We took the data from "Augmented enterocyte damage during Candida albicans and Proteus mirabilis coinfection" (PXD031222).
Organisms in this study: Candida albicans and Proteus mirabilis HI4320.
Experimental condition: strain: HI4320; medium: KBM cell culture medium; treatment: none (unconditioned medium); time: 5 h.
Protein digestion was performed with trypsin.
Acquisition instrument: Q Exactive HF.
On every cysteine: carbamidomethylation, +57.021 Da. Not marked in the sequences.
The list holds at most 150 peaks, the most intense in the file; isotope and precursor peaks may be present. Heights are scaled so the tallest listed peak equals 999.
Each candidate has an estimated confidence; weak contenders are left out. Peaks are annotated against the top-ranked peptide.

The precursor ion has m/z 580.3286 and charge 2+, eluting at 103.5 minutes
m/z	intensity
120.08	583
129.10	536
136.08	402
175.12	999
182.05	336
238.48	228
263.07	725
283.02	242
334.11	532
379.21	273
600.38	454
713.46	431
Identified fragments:
y1 175.12
b2 263.07
b3 334.11
y6 600.38
y7 713.46
Peptide call: DM[+15.9949]ALIGAALIR
Chance of being right: 99%
Modified residues: oxidation on M2
Calculated monoisotopic mass: 1158.6431 Da
Precursor error: -0.4 ppm
Intensity explained: 55%
Cleavages seen: 5 of 10
Taxon: Proteus mirabilis